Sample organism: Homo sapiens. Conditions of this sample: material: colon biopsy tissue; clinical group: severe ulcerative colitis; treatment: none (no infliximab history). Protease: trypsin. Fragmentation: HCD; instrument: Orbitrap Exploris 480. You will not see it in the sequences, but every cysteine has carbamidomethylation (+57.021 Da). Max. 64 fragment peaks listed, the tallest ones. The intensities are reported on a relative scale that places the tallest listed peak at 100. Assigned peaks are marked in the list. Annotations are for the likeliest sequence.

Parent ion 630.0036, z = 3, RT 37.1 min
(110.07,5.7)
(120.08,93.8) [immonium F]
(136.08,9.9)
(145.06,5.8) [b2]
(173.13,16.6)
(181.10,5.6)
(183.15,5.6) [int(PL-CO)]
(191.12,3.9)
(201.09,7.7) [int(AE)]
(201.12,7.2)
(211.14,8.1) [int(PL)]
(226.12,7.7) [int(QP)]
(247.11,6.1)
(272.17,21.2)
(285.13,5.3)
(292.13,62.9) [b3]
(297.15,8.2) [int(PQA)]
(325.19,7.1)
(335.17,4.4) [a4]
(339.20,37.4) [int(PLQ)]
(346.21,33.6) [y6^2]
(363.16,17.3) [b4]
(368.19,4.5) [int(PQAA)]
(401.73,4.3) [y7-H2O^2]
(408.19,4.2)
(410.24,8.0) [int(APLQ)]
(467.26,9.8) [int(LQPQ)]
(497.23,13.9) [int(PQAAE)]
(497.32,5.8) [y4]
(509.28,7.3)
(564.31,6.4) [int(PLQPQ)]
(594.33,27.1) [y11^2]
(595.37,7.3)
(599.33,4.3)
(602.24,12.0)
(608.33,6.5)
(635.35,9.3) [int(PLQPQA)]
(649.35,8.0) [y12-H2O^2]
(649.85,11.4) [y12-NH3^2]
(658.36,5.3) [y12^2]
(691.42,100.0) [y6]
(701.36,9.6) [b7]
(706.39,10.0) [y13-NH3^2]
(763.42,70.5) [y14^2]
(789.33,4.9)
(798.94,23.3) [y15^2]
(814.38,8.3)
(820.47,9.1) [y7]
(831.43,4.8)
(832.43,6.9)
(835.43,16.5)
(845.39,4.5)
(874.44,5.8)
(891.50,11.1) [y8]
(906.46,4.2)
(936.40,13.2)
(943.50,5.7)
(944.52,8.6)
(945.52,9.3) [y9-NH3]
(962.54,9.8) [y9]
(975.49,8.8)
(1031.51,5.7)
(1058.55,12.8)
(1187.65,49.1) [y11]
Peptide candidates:
1. SGFAPLQPQAAEPPPRPK	0.99
Modifications: none
Chemical formula: C86H134N24O24
Error: -6.0 ppm
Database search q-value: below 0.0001
Organism: Homo sapiens
Specificity: one end was not made by the enzyme